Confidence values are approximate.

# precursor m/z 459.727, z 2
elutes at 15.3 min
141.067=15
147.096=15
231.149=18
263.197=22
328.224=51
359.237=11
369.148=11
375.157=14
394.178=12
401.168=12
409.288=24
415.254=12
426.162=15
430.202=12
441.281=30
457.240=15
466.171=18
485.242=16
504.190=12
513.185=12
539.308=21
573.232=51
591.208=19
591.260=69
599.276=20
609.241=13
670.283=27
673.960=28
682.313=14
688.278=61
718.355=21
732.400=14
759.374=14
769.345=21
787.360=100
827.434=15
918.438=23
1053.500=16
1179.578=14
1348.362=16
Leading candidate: AESDTSPVL (99%)
Modified residues: none
Elemental formula: C38H63N9O17
Share of listed intensity explained: 44%
Cleavages seen: 5 of 8
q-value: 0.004
Protein match: Protein SCAF11 (SCAF11, Q99590)
Protein's organism: Homo sapiens
Fragment ions: b8 787.360 | b7 688.278 | b6-H2O 573.232 | y3 328.224 | b7-H2O 670.283 | precursor 918.438 | b8-H2O 769.345 | y7 718.355 | b6 591.208 | b5 504.190 | y4 415.254 | internal DTSP 401.168

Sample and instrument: The sample was sourced from Homo sapiens. HLA-DQ affinity purification with SPVL3 antibody from cell pellets, acid elution, offline C18 RP-HPLC fractionation at pH 2 (2-min fractions), with iRT peptides added; nanoLC C18 gradient, TripleTOF 5600, positive mode IDA with CID. Sample conditions: run type: fraction series; strain: IHW09075; material: HLA-homozygous B lymphoblastoid cells; medium: RPMI with 15% fetal bovine serum and sodium pyruvate; extract: HLA-DQ-bound peptides (SPVL3 antibody affinity eluate); fraction: RP-HPLC fraction 17. Keep in mind that nobody digested this sample with a protease before measuring it. Instrument used: TripleTOF 5600.